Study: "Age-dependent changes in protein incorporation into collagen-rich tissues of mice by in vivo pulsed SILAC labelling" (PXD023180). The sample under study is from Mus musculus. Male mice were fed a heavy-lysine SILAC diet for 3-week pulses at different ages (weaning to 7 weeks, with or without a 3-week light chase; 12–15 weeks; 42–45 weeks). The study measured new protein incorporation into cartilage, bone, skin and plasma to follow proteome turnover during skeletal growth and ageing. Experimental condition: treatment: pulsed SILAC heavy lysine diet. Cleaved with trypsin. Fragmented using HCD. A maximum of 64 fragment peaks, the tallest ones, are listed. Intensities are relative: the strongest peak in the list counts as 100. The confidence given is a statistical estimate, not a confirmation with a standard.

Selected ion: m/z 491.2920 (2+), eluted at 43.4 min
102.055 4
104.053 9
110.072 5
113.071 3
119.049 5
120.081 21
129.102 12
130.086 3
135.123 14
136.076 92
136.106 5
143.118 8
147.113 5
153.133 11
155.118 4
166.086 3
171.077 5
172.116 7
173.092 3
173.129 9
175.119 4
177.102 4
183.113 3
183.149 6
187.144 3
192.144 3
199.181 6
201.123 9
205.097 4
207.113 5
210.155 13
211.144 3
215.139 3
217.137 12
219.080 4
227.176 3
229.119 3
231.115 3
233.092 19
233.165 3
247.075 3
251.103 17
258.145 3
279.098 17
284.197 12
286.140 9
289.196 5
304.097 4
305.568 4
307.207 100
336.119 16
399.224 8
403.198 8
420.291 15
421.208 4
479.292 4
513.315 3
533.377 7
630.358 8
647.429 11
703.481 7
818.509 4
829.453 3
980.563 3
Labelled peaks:
153.133,y1 +K(+6)
210.155,y2 +G
307.207,y3 +P
420.291,y4 +L
533.377,y5 +I
703.481,y7 +GI
818.509,y8 +D
279.098,b2 +YD
336.119,b3 +G
829.453,b8
135.123,y1-H2O
136.106,y1-NH3
192.144,y2-H2O
289.196,y3-H2O
251.103,a2
183.149,int LP-CO
199.181,int II-CO
211.144,int LP
227.176,int II
284.197,int GII
286.140,int DGI
399.224,int DGII
136.076,Y immonium
Putative peptide: YDGIILPGK(+6) (prob. 99%)
Modifications: a heavy SILAC label on K9
Theoretical neutral mass: 980.5638 Da
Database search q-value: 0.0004
From protein: Large ribosomal subunit protein uL5 (Rpl11, Q9CXW4)
Residues: 170-178
Protein's organism: Mus musculus
Residues whose order the peaks leave open: none